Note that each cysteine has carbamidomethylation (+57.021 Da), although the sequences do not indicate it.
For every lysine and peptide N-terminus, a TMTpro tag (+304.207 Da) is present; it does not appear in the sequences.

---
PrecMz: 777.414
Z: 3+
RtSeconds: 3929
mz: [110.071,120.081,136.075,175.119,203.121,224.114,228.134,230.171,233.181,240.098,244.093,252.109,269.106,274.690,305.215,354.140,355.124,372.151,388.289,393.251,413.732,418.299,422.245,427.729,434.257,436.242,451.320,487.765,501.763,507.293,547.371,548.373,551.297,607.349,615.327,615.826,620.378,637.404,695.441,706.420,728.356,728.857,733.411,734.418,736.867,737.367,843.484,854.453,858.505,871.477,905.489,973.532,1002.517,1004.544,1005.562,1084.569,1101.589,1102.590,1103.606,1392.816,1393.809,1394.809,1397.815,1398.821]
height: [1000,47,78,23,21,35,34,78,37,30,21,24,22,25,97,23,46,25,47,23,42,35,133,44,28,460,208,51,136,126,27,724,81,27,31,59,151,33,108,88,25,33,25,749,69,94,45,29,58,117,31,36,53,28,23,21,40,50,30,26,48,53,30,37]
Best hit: MALNHMVQQDYFPK (prob. 0.99)
Explained intensity: 82%
Bonds covered: 12 of 13
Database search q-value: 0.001
Protein match: Ran GTPase-activating protein 1 (RANGAP1, P46060)
Species: Homo sapiens
Termini: one end was not made by the enzyme
Residues whose order the peaks leave open: M1-A2
Labelled peaks: 110.071 is immonium H; 120.081 is immonium F; 136.075 is immonium Y; 224.114 is NH-CO internal; 228.134 is LN internal; 244.093 is QD internal; 252.109 is NH internal; 269.106 is HM internal; 274.690 is y2^2; 305.215 is tag ion; 372.151 is QQD internal; 427.729 is b5-NH3^2; 436.242 is b5^2; 451.320 is y1; 501.763 is b6^2; 507.293 is b2; 548.373 is y2; 551.297 is b7^2; 615.327 is b8^2; 620.378 is b3; 695.441 is y3; 706.420 is a4; 728.356 is b10-NH3^2; 728.857 is b10-NH3^2+i; 734.418 is b4; 736.867 is b10^2; 737.367 is b10^2+i; 843.484 is a5; 854.453 is b5-NH3; 858.505 is y4; 871.477 is b5; 973.532 is y5; 1002.517 is b6; 1084.569 is b7-NH3; 1101.589 is b7; 1102.590 is b7+i

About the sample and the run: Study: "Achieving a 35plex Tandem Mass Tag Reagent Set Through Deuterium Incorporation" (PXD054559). The sample was sourced from Homo sapiens. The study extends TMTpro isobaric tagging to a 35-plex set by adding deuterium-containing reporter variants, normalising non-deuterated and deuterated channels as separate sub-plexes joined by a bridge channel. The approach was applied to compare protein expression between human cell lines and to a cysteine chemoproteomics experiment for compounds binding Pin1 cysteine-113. The sample: material: cells. The digest was prepared with trypsin. Fragmentation by HCD.